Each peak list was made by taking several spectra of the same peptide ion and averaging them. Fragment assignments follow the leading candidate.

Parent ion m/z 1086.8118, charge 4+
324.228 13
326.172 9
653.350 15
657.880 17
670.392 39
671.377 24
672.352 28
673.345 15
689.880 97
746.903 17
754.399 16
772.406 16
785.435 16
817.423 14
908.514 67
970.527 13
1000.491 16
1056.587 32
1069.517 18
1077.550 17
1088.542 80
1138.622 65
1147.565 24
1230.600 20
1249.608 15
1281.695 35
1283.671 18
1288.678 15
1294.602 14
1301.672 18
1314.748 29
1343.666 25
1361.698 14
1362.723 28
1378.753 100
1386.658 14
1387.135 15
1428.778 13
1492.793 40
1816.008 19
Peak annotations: 324.228 -> int PII, 653.350 -> b6-18, 657.880 -> y13-64^2, 672.352 -> y6, 673.345 -> y6 iso1, 689.880 -> y13^2, 746.903 -> y14^2, 754.399 -> b7-18, 772.406 -> b7, 785.435 -> y7, 908.514 -> y17^2, 1000.491 -> b10, 1056.587 -> y10, 1147.565 -> b11, 1230.600 -> b12-18, 1281.695 -> y12, 1314.748 -> y13-64, 1343.666 -> b13-18, 1361.698 -> b13, 1378.753 -> y13, 1492.793 -> y14, 1816.008 -> y17
Assignment: LTVEDLTGGNFTITNGGVFGSLM[Oxidation]STPIINPPQSAILGM[Oxidation]HAIK
Confidence: very likely
Modified residues: oxidation on M23 and oxidation on M38
Calculated monoisotopic mass: 4343.2181 Da
Backbone bonds with an ion: 11 of 41
Organism: Escherichia coli
Stretches of unproven order: L1-T7, G8-N10, T12-I13, T14-T25, P26-I28, P31-Q32, S33-I35, G37-K42

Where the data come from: The biological source of the sample is Escherichia coli. Fragment ions were generated by HCD.